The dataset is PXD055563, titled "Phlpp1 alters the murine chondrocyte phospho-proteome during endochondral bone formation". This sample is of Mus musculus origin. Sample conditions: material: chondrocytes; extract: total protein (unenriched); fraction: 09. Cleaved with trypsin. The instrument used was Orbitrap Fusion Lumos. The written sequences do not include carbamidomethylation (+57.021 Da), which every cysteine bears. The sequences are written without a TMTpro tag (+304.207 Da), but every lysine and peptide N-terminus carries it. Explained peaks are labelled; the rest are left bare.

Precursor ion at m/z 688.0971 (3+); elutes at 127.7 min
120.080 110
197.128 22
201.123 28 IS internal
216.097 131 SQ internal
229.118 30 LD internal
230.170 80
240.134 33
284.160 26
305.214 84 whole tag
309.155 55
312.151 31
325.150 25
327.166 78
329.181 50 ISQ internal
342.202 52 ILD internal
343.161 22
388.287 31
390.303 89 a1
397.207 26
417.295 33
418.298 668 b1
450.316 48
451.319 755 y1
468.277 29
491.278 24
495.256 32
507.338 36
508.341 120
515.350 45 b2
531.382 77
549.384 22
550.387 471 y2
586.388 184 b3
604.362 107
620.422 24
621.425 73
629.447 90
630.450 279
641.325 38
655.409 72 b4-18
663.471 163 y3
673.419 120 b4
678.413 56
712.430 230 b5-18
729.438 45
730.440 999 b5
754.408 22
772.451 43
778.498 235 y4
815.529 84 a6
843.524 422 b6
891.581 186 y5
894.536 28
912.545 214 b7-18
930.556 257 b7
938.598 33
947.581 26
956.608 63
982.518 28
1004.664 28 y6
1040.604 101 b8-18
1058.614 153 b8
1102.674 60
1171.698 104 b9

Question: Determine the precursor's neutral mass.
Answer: Result 2061.269 Da; calc: (m/z − 1.00728) × 3.

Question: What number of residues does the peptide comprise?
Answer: The peptide has 14 residues.

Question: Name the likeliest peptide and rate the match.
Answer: IPASGISQILDLVK
P(correct): 99%
Other possibilities: nothing close

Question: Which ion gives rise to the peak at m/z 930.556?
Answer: m/z 930.556, ion b7, the first 7 residues (IPASGIS), charge 1+.

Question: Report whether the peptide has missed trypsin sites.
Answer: It has none.

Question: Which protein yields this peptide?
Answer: DNA primase large subunit (Prim2, P33610), residues 403 to 416.